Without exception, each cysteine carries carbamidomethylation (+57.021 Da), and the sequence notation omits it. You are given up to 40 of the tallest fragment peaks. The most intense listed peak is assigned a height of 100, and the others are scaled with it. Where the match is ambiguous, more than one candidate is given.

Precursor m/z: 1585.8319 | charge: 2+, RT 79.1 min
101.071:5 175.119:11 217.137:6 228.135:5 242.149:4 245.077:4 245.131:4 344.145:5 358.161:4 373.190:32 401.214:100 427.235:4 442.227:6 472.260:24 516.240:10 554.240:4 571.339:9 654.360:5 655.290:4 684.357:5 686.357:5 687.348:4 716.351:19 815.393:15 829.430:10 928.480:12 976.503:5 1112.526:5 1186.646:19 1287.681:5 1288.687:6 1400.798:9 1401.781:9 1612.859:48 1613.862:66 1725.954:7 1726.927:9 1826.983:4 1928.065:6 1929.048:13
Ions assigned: 175.12 y1 +R; 401.21 y3 +PE; 516.24 y4 +D; 716.35 y6 +SI; 829.43 y7 +I; 976.50 y8 +F; 1186.65 y10 +PL; 1287.68 y11 +T; 1400.80 y12 +L; 1612.86 y14 +PD; 1725.95 y15 +L; 1826.98 y16 +T; 1928.07 y17 +T; 245.13 b2 +MI; 373.19 b3 +Q; 472.26 b4 +V; 571.34 b5 +V; 686.36 b6 +D; 815.39 b7 +E; 928.48 b8 +I; 1112.53 b10-H2O; 217.14 a2; 228.14 internal QV; 242.15 internal IQ; 245.08 internal DE; 344.15 internal VDE; 358.16 internal DEI; 442.23 internal QVVD; 101.07 imm Q; 1288.69 y11 13C; 1613.86 y14 13C
Matches:
1. MIQVVDEIDSITTLPDLTPLFISIDPER [99%]
Modified residues: none | Precursor mass error: +0.8 ppm | Bonds covered: 20 of 27 | From protein: Protein SCO1 homolog, mitochondrial (SCO1, O75880) | Species: Homo sapiens

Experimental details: Sample from Homo sapiens. Recorded for this sample: run type: fraction series; material: kidney cortex biopsy, pooled; fraction: gel slice 18. The sample was digested using trypsin. Spectra were acquired on Q Exactive HF.